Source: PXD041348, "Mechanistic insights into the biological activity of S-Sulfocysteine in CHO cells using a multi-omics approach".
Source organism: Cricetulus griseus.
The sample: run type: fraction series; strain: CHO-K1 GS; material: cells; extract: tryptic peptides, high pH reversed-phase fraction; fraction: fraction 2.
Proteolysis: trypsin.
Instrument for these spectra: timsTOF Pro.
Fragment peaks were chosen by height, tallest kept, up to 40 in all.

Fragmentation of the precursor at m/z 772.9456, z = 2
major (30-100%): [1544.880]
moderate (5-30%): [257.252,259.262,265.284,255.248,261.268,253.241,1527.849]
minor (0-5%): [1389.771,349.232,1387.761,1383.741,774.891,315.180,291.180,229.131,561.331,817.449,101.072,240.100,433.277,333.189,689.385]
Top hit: [TMTpro]-QQQQQQLLAR
Confidence: 0.90
Modified residues: a TMTpro tag on the N-terminus | Formula: C59[13C]7H114N20[15N]2O20 | Theoretical neutral mass: 1543.8755 Da | Bonds covered: 4 of 9 | Protein's organism: Cricetulus griseus | Neutral mass: 1543.877 Da
Assigned peaks: 101.072 -> immonium Q, 229.131 -> y2-NH3, 433.277 -> b1, 561.331 -> b2, 689.385 -> b3, 817.449 -> b4, 1544.880 -> prec